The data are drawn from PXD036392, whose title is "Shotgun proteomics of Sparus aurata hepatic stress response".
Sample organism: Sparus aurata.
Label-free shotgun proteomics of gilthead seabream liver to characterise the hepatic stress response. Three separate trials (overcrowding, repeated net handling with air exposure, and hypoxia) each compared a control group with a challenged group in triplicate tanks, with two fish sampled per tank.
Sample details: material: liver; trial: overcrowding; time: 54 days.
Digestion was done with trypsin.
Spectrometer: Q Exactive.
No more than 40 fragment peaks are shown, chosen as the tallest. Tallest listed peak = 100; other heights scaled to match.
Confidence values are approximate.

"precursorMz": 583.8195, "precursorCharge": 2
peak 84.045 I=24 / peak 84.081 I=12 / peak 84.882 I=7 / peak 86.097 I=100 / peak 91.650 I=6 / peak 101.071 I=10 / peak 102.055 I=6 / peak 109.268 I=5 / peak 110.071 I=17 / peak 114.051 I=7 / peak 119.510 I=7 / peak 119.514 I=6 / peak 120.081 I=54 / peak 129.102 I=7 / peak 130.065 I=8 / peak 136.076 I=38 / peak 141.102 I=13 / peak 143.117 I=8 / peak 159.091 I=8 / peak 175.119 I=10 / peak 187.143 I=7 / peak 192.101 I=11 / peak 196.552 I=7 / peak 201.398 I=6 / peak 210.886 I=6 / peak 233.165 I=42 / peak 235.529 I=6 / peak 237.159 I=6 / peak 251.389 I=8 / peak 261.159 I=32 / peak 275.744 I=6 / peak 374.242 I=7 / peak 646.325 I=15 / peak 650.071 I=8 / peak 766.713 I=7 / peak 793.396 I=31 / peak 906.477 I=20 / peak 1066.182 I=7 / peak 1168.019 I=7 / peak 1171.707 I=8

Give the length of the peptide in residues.
A total of 9 residues.

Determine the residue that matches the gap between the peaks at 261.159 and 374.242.
The gap amounts to 113.083; the matching residue is leucine or isoleucine (L/I) at residue mass 113.084.

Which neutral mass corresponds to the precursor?
1165.624 Da, from (m/z − 1.00728) × 2.

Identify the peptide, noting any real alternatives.
FLLFTQQNR (98%)

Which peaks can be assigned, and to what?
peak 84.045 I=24 [Imm-Q-17] / peak 84.081 I=12 [n/a] / peak 84.882 I=7 [n/a] / peak 86.097 I=100 [Imm-L/I] / peak 91.650 I=6 [n/a] / peak 101.071 I=10 [Imm-Q] / peak 102.055 I=6 [n/a] / peak 109.268 I=5 [n/a] / peak 110.071 I=17 [n/a] / peak 114.051 I=7 [n/a] / peak 119.510 I=7 [n/a] / peak 119.514 I=6 [n/a] / peak 120.081 I=54 [Imm-F] / peak 129.102 I=7 [n/a] / peak 130.065 I=8 [n/a] / peak 136.076 I=38 [n/a] / peak 141.102 I=13 [n/a] / peak 143.117 I=8 [n/a] / peak 159.091 I=8 [n/a] / peak 175.119 I=10 [y1] / peak 187.143 I=7 [n/a] / peak 192.101 I=11 [n/a] / peak 196.552 I=7 [n/a] / peak 201.398 I=6 [n/a] / peak 210.886 I=6 [n/a] / peak 233.165 I=42 [a2] / peak 235.529 I=6 [n/a] / peak 237.159 I=6 [n/a] / peak 251.389 I=8 [n/a] / peak 261.159 I=32 [b2] / peak 275.744 I=6 [n/a] / peak 374.242 I=7 [b3] / peak 646.325 I=15 [y5] / peak 650.071 I=8 [n/a] / peak 766.713 I=7 [n/a] / peak 793.396 I=31 [y6] / peak 906.477 I=20 [y7] / peak 1066.182 I=7 [n/a] / peak 1168.019 I=7 [n/a] / peak 1171.707 I=8 [n/a]

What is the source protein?
Triacylglycerol lipase (PNLIPRP2, A0A671UH29), residues 65 to 73 (other genes whose proteins hold it: 2).

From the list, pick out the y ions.
y1, y5, y6 and y7.

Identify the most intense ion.
Ion Imm-L/I is the peak at m/z 86.097: the immonium ion of leucine or isoleucine.